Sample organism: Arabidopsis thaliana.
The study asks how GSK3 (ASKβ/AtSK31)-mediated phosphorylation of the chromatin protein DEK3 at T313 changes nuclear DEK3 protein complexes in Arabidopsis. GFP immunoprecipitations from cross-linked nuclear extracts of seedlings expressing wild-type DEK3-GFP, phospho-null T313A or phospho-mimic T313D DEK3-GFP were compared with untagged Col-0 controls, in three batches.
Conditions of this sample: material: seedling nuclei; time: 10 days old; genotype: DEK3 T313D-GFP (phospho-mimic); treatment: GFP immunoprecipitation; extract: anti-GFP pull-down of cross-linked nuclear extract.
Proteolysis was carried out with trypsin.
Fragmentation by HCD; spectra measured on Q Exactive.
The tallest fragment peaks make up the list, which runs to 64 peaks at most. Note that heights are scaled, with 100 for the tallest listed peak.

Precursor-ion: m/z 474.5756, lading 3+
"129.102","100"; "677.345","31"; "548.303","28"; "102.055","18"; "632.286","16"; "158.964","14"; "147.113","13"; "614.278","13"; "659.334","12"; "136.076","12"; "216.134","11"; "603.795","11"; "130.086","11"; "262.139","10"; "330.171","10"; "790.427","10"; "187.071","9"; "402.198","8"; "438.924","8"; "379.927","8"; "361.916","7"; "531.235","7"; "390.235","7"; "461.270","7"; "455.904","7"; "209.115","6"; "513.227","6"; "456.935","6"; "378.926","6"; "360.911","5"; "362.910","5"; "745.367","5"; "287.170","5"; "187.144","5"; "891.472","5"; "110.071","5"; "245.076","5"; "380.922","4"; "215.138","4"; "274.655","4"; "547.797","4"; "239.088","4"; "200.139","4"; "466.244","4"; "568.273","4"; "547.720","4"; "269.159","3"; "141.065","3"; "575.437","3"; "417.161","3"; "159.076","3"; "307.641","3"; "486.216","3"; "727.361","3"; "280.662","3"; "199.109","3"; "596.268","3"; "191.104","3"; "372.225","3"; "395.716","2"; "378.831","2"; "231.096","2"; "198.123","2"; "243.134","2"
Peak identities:
y1 147.113
y2 262.139
y3 390.235
y4 461.270
y5 548.303
y5++ 274.655
y6 677.345
y7 790.427
y7++ 395.716
y8 891.472
y10++ 568.273
y11++ 603.795
b2 216.134
b3 287.170
b4 402.198
b5 531.235
b6 632.286
b7 745.367
y1-H2O 129.102
y1-NH3 130.086
y3-H2O 372.225
y6-H2O 659.334
y6-H2O++ 330.171
b2-H2O 198.123
b2-NH3 199.109
b3-H2O 269.159
b5-H2O 513.227
b6-H2O 614.278
b6-H2O++ 307.641
b7-H2O 727.361
internal SA-H2O 141.065
internal SA 159.076
internal AD 187.071
internal TL-CO 187.144
internal KA 200.139
internal TL 215.138
internal ET 231.096
internal LE 243.134
internal DE 245.076
internal ADET 417.161
immonium E 102.055
Proposed sequence: SKADETLESAKDK
Confidence: firm
Mods: none
Theoretical neutral mass: 1420.7046 Da
Intensity explained: 76%
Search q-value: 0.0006
Observed mass: 1420.705 Da